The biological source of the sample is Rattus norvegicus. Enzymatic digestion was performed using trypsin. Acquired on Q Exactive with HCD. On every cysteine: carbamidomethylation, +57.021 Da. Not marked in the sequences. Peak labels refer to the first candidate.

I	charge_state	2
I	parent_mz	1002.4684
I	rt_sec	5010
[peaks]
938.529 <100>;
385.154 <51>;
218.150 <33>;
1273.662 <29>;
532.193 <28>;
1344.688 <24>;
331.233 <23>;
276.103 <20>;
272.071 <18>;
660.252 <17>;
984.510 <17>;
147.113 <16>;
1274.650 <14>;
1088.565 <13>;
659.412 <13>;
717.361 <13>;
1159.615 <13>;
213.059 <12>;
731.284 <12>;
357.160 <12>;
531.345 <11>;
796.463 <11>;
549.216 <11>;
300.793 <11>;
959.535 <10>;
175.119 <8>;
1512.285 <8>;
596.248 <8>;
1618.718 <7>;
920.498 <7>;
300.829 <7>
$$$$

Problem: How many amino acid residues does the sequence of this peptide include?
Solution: 17 residues.

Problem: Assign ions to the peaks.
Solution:
- y(1)+, 147.113
- y(2)+, 218.150
- y(3)+, 331.233
- y(5)+, 531.345
- y(6)+, 659.412
- y(7)+, 796.463
- y(8)+, 959.535
- y(9)+, 1088.565
- y(10)+, 1159.615
- y(11)+, 1273.662
- y(12)+, 1344.688
- b(2)+, 272.071
- b(3)+, 385.154
- b(4)+, 532.193
- b(5)+, 660.252
- b(6)+, 731.284
- b(5)-CH4SO+, 596.248
- a(3)+, 357.160
- int. M(ox)Q, 276.103
- int. CIM(ox)Q, 549.216

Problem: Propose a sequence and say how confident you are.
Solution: (pyro)-QCIM(ox)QANAEYHQSILAK
ID confidence: very strong, 99%

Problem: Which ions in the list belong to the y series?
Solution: y1, y2, y3, y5, y6, y7, y8, y9, y10, y11 and y12.

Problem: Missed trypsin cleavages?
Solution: Missed sites: 0.

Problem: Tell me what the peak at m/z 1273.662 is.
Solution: For m/z 1273.662, the assignment is y(11)+: the last 11 residues (NAEYHQSILAK), charge 1+.